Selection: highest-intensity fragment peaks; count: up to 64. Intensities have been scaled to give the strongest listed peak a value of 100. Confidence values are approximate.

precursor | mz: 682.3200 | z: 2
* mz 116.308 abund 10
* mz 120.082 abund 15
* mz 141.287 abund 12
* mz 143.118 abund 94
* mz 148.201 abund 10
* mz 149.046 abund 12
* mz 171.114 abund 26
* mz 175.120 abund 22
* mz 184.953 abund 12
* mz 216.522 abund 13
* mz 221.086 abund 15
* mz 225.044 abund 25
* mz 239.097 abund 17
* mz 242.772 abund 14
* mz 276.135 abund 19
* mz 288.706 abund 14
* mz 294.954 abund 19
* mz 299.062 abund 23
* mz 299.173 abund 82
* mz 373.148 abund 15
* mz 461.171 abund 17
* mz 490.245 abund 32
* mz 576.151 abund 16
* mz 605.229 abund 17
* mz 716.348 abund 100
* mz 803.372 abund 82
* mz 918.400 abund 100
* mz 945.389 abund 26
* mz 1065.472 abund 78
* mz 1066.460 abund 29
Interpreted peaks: y1 +R (175.120), y3 +WE (490.245), y5 +PE (716.348), y6 +S (803.372), y7 +D (918.400), y8 +F (1065.472), b2 +AV (171.114), b3 +Q (299.173), a2 (143.118), internal QF (276.135), Imm-F (120.082)
Match: AVQFDSPEWER
How sure: high
Elemental formula: C61H86N16O20
Precursor mass error: +3.7 ppm
Matched intensity: 67%
From protein: SH2 domain-containing adapter protein D (SHD, Q96IW2)
Neutral mass: 1362.625 Da

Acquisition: The sample was prepared from Homo sapiens. The experiment used HCD for fragmentation.